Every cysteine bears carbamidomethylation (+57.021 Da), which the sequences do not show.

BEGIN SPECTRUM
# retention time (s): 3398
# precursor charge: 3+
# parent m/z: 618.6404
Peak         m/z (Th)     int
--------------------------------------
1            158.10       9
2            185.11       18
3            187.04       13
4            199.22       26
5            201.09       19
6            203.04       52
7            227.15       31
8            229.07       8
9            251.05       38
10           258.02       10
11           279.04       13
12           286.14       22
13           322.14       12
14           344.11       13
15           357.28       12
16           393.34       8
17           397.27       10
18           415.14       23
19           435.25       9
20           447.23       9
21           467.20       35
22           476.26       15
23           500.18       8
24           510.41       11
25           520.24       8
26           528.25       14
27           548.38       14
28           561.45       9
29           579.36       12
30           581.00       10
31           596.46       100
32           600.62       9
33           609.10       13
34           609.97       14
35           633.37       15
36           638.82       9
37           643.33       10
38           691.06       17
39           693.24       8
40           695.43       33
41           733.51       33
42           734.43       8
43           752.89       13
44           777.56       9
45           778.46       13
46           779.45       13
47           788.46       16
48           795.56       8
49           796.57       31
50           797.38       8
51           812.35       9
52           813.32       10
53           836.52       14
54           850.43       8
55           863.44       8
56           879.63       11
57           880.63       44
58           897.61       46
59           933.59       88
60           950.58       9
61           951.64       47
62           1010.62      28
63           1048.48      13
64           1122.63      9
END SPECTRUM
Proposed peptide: FMADIDLDPGCTLNK(+8)K(+8)
Certainty: confident, 99%
Could also be: none
PTMs: a heavy SILAC label on K15 and a heavy SILAC label on K16
Error: -2.2 ppm
Share of listed intensity explained: 30%
Bonds covered: 10 of 15
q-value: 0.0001
From protein: Threonine--tRNA ligase 1, cytoplasmic (TARS1, P26639)
Taxon: Homo sapiens
Observed mass: 1852.899 Da
What each peak is:
203.04,y3++
836.52,y7
933.59,y8
467.20,y8++
1048.48,y9
638.82,y11++
695.43,y12++
752.89,y13++
279.04,b2
693.24,b6
850.43,b15++
500.18,y4-H2O
447.23,b4-H2O
251.05,a2
322.14,a3
788.46,y14++ or b7-H2O

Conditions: The sample analysed here came from Homo sapiens. Sample conditions: strain: HEK293 Flp-In T-REx; material: whole cell lysate; medium: SILAC DMEM high glucose with 10% dialyzed FBS; time: 72 h after siRNA transfection; silac mix: TRABD siRNA versus non-targeting siRNA. Enzymatic digestion was performed using trypsin. For these measurements the instrument was Orbitrap Ascend and fragmentation was done by HCD. The fragment scans are low resolution (about ±0.5 m/z).